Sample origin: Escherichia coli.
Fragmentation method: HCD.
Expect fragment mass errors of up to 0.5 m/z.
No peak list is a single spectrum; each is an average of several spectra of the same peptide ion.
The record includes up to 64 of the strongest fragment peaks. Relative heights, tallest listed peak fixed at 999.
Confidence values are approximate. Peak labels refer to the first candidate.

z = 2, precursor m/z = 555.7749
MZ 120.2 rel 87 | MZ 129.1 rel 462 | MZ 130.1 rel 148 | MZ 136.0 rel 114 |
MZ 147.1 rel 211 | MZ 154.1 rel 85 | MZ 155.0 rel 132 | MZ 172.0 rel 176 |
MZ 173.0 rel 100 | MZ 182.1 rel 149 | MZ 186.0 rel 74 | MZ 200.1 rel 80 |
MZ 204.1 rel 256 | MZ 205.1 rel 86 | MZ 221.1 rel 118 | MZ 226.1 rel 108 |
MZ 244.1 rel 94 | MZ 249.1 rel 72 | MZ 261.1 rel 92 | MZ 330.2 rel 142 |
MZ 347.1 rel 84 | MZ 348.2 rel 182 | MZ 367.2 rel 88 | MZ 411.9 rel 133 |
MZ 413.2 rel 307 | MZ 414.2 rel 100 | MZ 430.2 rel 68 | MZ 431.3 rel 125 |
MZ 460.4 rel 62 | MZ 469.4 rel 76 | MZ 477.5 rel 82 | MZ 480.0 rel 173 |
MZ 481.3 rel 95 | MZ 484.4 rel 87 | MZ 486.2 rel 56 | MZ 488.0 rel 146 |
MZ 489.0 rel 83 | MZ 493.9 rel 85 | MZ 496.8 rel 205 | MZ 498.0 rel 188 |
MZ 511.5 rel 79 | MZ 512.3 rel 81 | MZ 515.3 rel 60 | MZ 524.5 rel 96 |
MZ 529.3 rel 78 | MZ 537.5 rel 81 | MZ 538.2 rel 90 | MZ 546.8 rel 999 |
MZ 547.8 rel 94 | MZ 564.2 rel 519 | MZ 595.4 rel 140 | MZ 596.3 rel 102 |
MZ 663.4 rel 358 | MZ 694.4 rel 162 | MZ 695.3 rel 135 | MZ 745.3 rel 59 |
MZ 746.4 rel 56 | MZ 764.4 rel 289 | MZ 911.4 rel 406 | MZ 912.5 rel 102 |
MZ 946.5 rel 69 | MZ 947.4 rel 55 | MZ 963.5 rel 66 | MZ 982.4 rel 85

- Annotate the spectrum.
  imm F 120.2 | y_1-H2O 129.1 | y_1 147.1 | a_2 172.0 | b_2-H2O 182.1 | b_2 200.1 | y_2-NH3 244.1 | y_2 261.1 | b_3-NH3 or y_3-H2O 330.2 | b_3 347.1 | y_3 348.2 | b_4-H2O 430.2 | b_5-H2O 529.3 | precursor-H2O(2+) 546.8 | y_5 564.2 | y_6 663.4 | b_7-H2O 745.3 | y_7 764.4 | y_8 911.4 | y_8 13C 912.5 | b_9-H2O 946.5 | y_9 982.4

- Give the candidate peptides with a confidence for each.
  QAFTVSESNK (prob. 99%)

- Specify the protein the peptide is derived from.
  Tol-Pal system protein TolQ (tolQ, P0ABU9), residues 220 to 229.